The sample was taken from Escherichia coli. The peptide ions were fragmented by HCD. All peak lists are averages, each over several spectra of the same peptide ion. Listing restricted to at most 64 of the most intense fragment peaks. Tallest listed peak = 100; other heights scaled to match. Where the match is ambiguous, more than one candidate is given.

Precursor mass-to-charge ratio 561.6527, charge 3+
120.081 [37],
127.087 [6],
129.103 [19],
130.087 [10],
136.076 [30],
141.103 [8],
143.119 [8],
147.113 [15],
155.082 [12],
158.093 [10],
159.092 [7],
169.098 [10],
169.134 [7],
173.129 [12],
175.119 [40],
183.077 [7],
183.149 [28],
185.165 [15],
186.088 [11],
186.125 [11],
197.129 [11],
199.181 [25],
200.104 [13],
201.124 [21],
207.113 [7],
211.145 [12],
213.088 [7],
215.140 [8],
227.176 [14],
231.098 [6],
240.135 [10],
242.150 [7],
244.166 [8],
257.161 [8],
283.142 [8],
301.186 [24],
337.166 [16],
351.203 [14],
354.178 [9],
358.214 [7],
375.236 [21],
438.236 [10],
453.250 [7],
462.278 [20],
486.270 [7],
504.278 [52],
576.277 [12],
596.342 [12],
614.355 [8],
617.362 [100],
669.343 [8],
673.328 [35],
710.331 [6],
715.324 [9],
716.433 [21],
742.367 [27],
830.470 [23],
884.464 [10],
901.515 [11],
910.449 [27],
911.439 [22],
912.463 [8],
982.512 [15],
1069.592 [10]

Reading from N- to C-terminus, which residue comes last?
Arginine, R.

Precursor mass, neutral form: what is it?
Using (m/z − 1.00728) × 3, the mass is 1681.936 Da.

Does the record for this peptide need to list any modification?
No, there is none to report.

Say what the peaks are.
175.119: y1, 375.236: y3, 504.278: y4, 617.362: y5, 716.433: y6, 830.470: y7, 901.515: y8, 1069.592: y10, 227.176: b2, 614.355: b6, 158.093: y1-NH3, 257.161: y2-NH3, 358.214: y3-NH3, 486.270: y4-H2O, 596.342: b6-H2O, 199.181: a2, 240.135: int. PAA, 354.178: int. PAAN, 453.250: int. PAANV

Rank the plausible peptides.
ILQATSPAANVLETVR - high, 99%

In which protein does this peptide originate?
Aminopeptidase N (pepN, P04825), residues 751 to 766.

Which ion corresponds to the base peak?
For m/z 617.362, the assignment is y5: the last 5 residues (LETVR), charge 1+.